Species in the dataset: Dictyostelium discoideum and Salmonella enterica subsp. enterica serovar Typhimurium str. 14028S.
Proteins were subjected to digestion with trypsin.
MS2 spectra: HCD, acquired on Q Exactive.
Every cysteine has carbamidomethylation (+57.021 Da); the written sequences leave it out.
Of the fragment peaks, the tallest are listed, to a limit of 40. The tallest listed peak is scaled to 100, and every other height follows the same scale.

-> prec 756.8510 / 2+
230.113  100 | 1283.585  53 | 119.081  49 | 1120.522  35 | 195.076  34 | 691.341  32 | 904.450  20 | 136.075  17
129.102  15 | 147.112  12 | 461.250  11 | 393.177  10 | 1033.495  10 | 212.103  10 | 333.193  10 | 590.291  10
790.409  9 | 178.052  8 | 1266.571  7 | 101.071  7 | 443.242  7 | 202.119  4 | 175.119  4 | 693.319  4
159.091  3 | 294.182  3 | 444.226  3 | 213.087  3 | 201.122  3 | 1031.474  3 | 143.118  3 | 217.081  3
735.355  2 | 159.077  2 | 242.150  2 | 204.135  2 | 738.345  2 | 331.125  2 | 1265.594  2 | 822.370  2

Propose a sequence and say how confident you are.
TQYSENVTEQWK
Confidence: 0.99
Other contenders: n/a

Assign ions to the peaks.
147.112 = y1; 333.193 = y2; 461.250 = y3; 590.291 = y4; 691.341 = y5; 790.409 = y6; 904.450 = y7; 1033.495 = y8; 1120.522 = y9; 1283.585 = y10; 230.113 = b2; 393.177 = b3; 822.370 = b7; 129.102 = y1-H2O; 443.242 = y3-H2O; 444.226 = y3-NH3; 1265.594 = y10-H2O; 1266.571 = y10-NH3; 212.103 = b2-H2O; 213.087 = b2-NH3; 202.119 = a2; 201.122 = int(VT); 217.081 = int(SE); 331.125 = int(SEN); 101.071 = Imm-Q; 136.075 = Imm-Y; 159.091 = Imm-W

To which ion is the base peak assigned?
Peak m/z 230.113 -> b2: the first 2 residues (TQ), charge 1+.

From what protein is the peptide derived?
DOCK family protein (zizB, Q54CA8, Dictyostelium discoideum), residues 1980 to 1991.

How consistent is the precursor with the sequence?
Referenced to the computed m/z of 756.8519, the error is -1.2 ppm.

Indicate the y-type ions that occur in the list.
y1, y2, y3, y4, y5, y6, y7, y8, y9 and y10.